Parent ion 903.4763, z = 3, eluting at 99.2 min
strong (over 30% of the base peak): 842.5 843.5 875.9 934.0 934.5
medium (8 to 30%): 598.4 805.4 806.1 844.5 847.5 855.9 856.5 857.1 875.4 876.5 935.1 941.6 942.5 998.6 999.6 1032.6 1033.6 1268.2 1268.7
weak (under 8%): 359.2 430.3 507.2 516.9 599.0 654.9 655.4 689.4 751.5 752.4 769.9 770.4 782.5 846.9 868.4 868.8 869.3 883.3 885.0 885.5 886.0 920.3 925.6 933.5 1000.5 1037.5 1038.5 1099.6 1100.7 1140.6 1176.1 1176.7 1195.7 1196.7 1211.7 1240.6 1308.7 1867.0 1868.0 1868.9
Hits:
1) (+304.21)-IGTIDEVYLDDATGVPEWAAIR, probability 99%
Mods: a TMTpro tag on the N-terminus | Calculated monoisotopic mass: 2707.4030 Da | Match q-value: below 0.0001 | Source protein: PRC-barrel domain-containing protein (KY5_1108, A0A291Q3Q4) | Taxon: Streptomyces formicae | Precursor neutral mass: 2707.407 Da | Order not fixed by the main ion series: I1-I4, D5-E6, P16-W18, A20-R22
Ions assigned: y3 at 359.2 | y4 at 430.3 | y5-H2O or b8²⁺ at 598.4 | b4 at 689.4 | b11²⁺ at 769.9 | b12²⁺ at 805.4 | y7 at 842.5 | y7 isotope at 843.5 | b13²⁺ at 855.9 | b14-H2O²⁺ at 875.9 | b6 at 933.5 | b15²⁺ at 934.5 | y8 at 941.6 | y9 at 998.6 | y9 isotope at 999.6 | b7 at 1032.6 | b7 isotope at 1033.6 | y10 at 1099.6 | y10 isotope at 1100.7 | b8 at 1195.7 | b8 isotope at 1196.7 | y12-NH3 at 1268.7 | b9 at 1308.7 | b15 at 1867.0

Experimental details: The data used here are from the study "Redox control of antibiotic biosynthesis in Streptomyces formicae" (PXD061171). Sample species: Streptomyces formicae. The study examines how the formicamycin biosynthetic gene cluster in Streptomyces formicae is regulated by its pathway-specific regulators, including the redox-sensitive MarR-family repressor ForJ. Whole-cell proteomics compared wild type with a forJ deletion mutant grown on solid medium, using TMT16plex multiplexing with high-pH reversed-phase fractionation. The protease here was trypsin. Instrument: Orbitrap Eclipse, CID. Fragment tolerance: 0.5 m/z.